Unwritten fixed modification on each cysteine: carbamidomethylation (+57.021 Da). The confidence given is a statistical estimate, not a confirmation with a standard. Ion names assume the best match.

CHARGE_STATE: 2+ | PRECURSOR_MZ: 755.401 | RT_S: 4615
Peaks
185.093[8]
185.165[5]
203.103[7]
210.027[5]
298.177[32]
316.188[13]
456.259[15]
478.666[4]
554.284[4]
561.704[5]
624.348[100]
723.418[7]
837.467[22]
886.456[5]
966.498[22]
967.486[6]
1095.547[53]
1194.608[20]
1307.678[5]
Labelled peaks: y4 (456.259), y6 (624.348), y7 (723.418), y8 (837.467), y9 (966.498), y10 (1095.547), y11 (1194.608), b2 (203.103), b3 (316.188), b8 (886.456), b2-H2O (185.093), b3-H2O (298.177)
Hits: {"TTLVEENVPAPSPR": 0.99}
Mods: none; Formula: C65H108N18O23; Bonds covered: 8 of 13; Residues the ladder does not order: P9-A10, P11-R14

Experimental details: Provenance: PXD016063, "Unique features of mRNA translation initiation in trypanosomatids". The study's record names Leishmania tarentolae and Trypanosoma cruzi strain CL Brener. Enzymatic digestion was performed using trypsin. Spectrometer: Q Exactive.